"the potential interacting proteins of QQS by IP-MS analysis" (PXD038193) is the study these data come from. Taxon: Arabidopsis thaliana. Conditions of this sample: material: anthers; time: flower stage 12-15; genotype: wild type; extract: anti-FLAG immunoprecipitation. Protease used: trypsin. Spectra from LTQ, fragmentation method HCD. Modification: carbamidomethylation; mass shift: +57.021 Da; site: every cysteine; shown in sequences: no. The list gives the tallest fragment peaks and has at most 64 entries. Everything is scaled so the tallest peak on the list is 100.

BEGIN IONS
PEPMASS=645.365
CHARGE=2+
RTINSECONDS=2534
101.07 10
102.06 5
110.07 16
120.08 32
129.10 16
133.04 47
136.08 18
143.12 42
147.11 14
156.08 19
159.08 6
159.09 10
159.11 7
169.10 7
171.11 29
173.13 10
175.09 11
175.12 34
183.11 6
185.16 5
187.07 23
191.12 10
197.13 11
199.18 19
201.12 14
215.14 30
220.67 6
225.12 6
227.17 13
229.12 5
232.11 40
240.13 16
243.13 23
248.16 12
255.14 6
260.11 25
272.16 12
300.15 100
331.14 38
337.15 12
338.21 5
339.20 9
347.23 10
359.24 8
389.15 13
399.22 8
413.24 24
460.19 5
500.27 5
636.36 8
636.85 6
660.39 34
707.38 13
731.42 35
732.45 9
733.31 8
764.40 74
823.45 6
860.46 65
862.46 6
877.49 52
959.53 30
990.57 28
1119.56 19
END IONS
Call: DAIILGYQLQR, very high
Mods: none; Elemental formula: C58H96N16O17; Monoisotopic mass: 1288.7139 Da; Bonds covered: 6 of 10; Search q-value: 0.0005; Observed mass: 1288.715 Da; Residues whose order the peaks leave open: D1-A2, Y7-Q10
Fragment ions:
- immonium Q, 101.07
- immonium Y, 136.08
- a2, 159.08
- y1, 175.12
- b2, 187.07
- a3, 272.16
- b3, 300.15
- b4, 413.24
- prec-H2O++, 636.36
- prec-NH3++, 636.85
- y5, 707.38
- y6, 764.40
- y7-NH3, 860.46
- y7, 877.49
- y8, 990.57
Looks chimeric with: AVCVEAGMLALR/2 at m/z 645.34, with b2 171.11, b3 331.14, y3 359.24, y6 660.39, y7 731.42, y9 959.53, y10 1119.56